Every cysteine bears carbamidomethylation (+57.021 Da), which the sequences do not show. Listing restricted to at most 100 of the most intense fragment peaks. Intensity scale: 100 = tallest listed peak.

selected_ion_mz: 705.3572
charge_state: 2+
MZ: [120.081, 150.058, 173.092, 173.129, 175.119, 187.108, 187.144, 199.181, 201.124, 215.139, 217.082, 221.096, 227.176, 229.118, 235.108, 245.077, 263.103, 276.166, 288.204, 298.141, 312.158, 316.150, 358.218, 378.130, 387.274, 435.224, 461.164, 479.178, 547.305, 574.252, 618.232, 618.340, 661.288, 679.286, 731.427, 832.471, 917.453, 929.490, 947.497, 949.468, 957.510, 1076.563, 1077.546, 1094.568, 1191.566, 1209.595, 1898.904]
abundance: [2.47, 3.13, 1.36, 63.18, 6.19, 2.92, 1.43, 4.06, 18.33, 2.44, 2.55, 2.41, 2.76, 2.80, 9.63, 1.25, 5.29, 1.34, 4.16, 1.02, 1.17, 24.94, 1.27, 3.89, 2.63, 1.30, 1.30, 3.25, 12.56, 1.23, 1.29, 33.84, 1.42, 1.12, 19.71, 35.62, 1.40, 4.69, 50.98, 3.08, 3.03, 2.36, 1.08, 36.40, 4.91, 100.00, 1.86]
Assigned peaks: 175.12 is y1 +R; 288.20 is y2 +L; 387.27 is y3 +V; 547.31 is y4 +C; 618.34 is y5 +A; 731.43 is y6 +L; 832.47 is y7 +T; 947.50 is y8 +D; 1094.57 is y9 +F; 1209.60 is y10 +D; 201.12 is b2 +SI; 316.15 is b3 +D; 929.49 is y8-H2O; 1076.56 is y9-H2O; 1077.55 is y9-NH3; 298.14 is b3-H2O; 661.29 is b6-H2O; 173.13 is a2; 187.14 is internal-TL-CO; 215.14 is internal-TL; 217.08 is internal-DT; 229.12 is internal-ID; 235.11 is internal-DF-CO; 263.10 is internal-DF; 378.13 is internal-DFD; 479.18 is internal-DFDT; 120.08 is imm(F)
Proposed sequence: SIDFDTLACVLR, 99%
Modified residues: only the fixed ones
Molecular formula: C61H100N16O20S
Error: -1.6 ppm
Matched intensity: 91%
Backbone bonds with an ion: 10 of 11
From protein: Protein pelota homolog (LOC113491695, A0A7E5V8L5)
Position in protein: 71-82
Precursor neutral mass: 1408.700 Da

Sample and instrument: Species in the dataset: Spodoptera frugiperda and Trichoplusia ni. Conditions of this sample: strain: High Five; material: cells; extract: tryptic peptides, high pH reversed-phase prefractionated; method: MaxQuant Andromeda peak list, HCD FTMS. The proteins were cleaved with trypsin. These are deconvoluted peaks, so an ion of higher charge, the precursor included, can appear at its 1+ m/z.